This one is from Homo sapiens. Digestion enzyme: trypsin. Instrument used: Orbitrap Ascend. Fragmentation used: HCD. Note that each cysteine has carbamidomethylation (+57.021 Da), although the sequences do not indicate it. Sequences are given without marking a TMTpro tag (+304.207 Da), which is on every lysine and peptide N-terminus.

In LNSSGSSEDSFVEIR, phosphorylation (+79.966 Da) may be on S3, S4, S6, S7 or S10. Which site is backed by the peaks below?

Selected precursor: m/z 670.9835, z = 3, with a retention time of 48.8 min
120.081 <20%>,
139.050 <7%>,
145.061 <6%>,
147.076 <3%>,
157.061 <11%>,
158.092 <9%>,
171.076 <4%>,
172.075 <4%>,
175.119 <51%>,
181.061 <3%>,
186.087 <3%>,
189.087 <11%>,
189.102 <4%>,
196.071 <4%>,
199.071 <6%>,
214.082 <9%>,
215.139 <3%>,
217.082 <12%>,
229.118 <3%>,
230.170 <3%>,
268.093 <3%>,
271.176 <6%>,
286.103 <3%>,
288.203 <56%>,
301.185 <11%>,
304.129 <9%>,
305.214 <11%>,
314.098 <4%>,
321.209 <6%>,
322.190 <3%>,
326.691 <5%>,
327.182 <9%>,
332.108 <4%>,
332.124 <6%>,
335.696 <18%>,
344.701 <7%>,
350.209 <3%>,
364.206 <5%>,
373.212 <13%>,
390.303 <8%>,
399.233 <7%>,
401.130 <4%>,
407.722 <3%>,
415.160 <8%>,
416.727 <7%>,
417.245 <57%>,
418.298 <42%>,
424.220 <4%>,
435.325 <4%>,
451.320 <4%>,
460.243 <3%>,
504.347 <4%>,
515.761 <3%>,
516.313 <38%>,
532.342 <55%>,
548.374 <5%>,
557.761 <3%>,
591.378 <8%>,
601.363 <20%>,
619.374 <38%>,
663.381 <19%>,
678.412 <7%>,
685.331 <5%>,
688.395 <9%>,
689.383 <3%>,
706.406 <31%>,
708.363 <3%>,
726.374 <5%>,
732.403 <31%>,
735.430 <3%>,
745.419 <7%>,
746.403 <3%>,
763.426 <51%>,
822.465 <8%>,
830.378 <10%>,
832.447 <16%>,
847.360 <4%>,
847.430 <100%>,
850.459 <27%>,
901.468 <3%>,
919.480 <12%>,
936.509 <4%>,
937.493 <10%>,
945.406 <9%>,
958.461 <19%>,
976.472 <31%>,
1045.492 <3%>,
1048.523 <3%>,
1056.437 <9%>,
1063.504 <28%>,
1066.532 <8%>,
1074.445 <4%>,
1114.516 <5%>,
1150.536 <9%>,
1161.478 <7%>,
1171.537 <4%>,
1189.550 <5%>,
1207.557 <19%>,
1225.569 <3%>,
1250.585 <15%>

Site = S10; peptide = LNSSGSSEDS[Phospho]FVEIR. A modification at S10 accounts for y6 at 830.378, b7 at 937.493 and y7 at 945.406, whereas one at S7 does not. The ions y6 at 830.378, b6 at 850.459 and b7 at 937.493 fit S10 and not S6. S10, not S4, is consistent with b4 at 706.406, b5 at 763.426 and b6 at 850.459.

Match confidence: 0.99
Labelled peaks: 120.081 -> imm F, 145.061 -> internal SG, 158.092 -> y1-NH3, 175.119 -> y1, 189.087 -> internal SE-CO, 199.071 -> internal SE-H2O, 217.082 -> internal SE, 229.118 -> internal VE, 271.176 -> y2-NH3, 288.203 -> y2, 305.214 -> whole tag, 314.098 -> internal SED-H2O, 332.108 -> internal SED, 390.303 -> a1, 399.233 -> y3-H2O, 417.245 -> y3, 418.298 -> b1, 424.220 -> y7-H3PO4++, 504.347 -> a2, 516.313 -> y4, 532.342 -> b2, 591.378 -> a3, 601.363 -> b3-H2O, 619.374 -> b3, 663.381 -> y5, 678.412 -> a4, 688.395 -> b4-H2O, 689.383 -> b4-NH3, 706.406 -> b4, 732.403 -> y6-H3PO4, 735.430 -> a5, 745.419 -> b5-H2O, 746.403 -> b5-NH3, 763.426 -> b5, 822.465 -> a6, 830.378 -> y6, 832.447 -> b6-H2O, 847.430 -> y7-H3PO4, 850.459 -> b6, 919.480 -> b7-H2O, 937.493 -> b7, 945.406 -> y7, 976.472 -> y8-H3PO4, 1048.523 -> b8-H2O, 1056.437 -> y8-H2O, 1063.504 -> y9-H3PO4, 1066.532 -> b8, 1074.445 -> y8, 1150.536 -> y10-H3PO4, 1161.478 -> y9, 1207.557 -> y11-H3PO4, 1250.585 -> b10-H3PO4